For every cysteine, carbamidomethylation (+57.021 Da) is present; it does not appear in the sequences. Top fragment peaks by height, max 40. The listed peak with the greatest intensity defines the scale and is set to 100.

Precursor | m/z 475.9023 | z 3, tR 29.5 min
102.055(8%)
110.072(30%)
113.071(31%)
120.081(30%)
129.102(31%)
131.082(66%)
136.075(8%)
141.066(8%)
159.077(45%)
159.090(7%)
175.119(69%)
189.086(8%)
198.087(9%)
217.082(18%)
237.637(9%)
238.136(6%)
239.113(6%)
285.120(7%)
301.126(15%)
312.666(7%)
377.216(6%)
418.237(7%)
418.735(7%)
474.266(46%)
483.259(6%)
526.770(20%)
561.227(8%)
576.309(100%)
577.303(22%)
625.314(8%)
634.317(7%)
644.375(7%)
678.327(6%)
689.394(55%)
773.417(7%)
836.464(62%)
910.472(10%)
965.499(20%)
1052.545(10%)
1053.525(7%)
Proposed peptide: ASGGTSEFITGKDR (0.99)
Molecular formula: C59H96N18O23 | Calculated monoisotopic mass: 1424.6896 Da | Intensity explained: 71% | Stretches of unproven order: A1-S2, K12-D13
Identified fragments:
m/z 175.119: y1
m/z 418.237: y3
m/z 238.136: y4^2
m/z 576.309: y5
m/z 689.394: y6
m/z 836.464: y7
m/z 418.735: y7^2
m/z 965.499: y8
m/z 483.259: y8^2
m/z 1052.545: y9
m/z 526.770: y9^2
m/z 577.303: y10^2
m/z 634.317: y12^2
m/z 159.077: b2
m/z 625.314: y12-H2O^2
m/z 141.066: b2-H2O
m/z 198.087: b3-H2O
m/z 131.082: a2
m/z 189.086: internal TS
m/z 217.082: internal SE
m/z 102.055: Imm-E
m/z 120.081: Imm-F
Another precursor seems to contribute: LTHYHEGLPTTR, charge 3, m/z 475.58; its peaks: y3 377.216, y4 474.266, y6 644.375, y7 773.417, y8 910.472

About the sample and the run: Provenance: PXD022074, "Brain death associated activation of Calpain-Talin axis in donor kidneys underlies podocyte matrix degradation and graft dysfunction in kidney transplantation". Biological source: Homo sapiens. Recorded for this sample: run type: fraction series; material: kidney cortex biopsy, pooled; fraction: gel slice 09. Proteolytic enzyme: trypsin. Spectra were acquired on Q Exactive HF.